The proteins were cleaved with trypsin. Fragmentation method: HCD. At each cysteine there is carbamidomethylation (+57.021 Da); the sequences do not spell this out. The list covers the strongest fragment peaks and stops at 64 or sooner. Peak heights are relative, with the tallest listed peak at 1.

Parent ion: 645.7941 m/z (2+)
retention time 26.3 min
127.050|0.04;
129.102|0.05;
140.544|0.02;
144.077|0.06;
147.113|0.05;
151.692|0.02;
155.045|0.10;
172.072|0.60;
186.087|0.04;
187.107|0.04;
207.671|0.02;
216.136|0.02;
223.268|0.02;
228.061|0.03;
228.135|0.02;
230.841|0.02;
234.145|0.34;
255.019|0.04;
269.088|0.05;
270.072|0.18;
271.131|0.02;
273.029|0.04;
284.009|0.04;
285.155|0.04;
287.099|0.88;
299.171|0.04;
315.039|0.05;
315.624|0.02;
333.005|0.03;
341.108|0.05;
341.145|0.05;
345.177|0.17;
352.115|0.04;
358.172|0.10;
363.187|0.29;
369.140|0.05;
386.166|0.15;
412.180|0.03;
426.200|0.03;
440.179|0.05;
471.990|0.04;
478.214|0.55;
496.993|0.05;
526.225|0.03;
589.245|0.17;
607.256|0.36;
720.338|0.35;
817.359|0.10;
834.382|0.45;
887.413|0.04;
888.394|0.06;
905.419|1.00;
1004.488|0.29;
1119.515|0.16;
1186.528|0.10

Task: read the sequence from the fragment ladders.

The uncharged mass of the precursor at m/z 645.7941 (2+) is 1289.574 Da.

With water plus a proton (19.018) as the starting point, the y ladder from the C-terminus reads:
y1 147.113: +128.095 = K
y2 234.145: +87.032 = S
y3 363.187: +129.042 = E
y4 478.214: +115.027 = a mass that would fit D
y5 607.256: +129.042 = E
y6 720.338: +113.082 = L/I
y7 834.382: +114.044 = N
y8 905.419: +71.037 = A
y9 1004.488: +99.069 = V
y10 1119.515: +115.027 = D
Between the last y ion and the whole peptide (MH+): 171.07 = tentatively G + N, order unknown

b-ion series, N-terminus onward, starting at 1.007 (a proton):
b2 172.072: +171.065 = tentatively G + N, order unknown
b3 287.099: +115.027 = D
b4 386.166: +99.067 = V

Combined: <gap 171.065>DVANLE<gap 115.027>ESK. These steps give only the mass of each gap. L stands for leucine or isoleucine, which have the same mass.

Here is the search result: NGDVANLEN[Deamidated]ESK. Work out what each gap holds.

171.065 Da is NG, whose residues add up to 171.064.
115.027 Da is N[Deamidated], whose residues add up to 115.027.
Calculated mass 1289.574 Da; observed 1289.574 Da.

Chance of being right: 99%
Peak assignments: y1-H2O = 129.102, a2 = 144.077, y1 = 147.113, b2-NH3 = 155.045, b2 = 172.072, AN internal = 186.087, y2-H2O = 216.136, NL internal = 228.135, y2 = 234.145, b3-H2O = 269.088, b3-NH3 = 270.072, VAN internal = 285.155, b3 = 287.099, ANL internal = 299.171, y3-H2O = 345.177, a4 = 358.172, y3 = 363.187, b4-NH3 = 369.140, b4 = 386.166, b5-NH3 = 440.179, y4 = 478.214, y5-H2O = 589.245, y5 = 607.256, y6 = 720.338, y7-NH3 = 817.359, y7 = 834.382, y8-H2O = 887.413, y8-NH3 = 888.394, y8 = 905.419, y9 = 1004.488, y10 = 1119.515